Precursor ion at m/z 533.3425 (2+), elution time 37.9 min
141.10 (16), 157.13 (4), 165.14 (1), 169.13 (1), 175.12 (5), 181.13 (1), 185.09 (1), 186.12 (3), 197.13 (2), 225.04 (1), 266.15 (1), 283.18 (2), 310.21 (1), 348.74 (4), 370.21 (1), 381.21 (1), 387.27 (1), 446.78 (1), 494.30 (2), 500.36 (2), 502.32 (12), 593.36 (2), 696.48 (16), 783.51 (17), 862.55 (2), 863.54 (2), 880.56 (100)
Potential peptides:
- (+57.02)-KPSPVLVLR (medium)
- K(+57.02)PSPVLVLR (very low)
The site of the modification is ambiguous.
Protein match: Titin (Ttn, A2ASS6)
Observed mass: 1064.670 Da
Ion assignments (first sequence):
141.10 16 none
157.13 4 none
165.14 1 none
169.13 1 internal PV-CO
175.12 5 y1
181.13 1 none
185.09 1 internal PS
186.12 3 b1
197.13 2 internal PV
225.04 1 none
266.15 1 b2-NH3
283.18 2 b2
310.21 1 internal PVL
348.74 4 y6 2+
370.21 1 b3
381.21 1 internal PSPV
387.27 1 y3
446.78 1 none
494.30 2 internal PSPVL
500.36 2 y4
502.32 12 none
593.36 2 internal PSPVLV
696.48 16 y6
783.51 17 y7
862.55 2 y8-H2O
863.54 2 none
880.56 100 y8

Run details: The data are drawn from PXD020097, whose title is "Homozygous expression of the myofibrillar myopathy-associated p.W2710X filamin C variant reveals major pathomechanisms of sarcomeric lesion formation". This one is from Mus musculus. Conditions of this sample: material: soleus muscle fiber sarcoplasm, laser-microdissected; extract: tryptic digest. The digesting enzyme was trypsin. MS instrument: Q Exactive.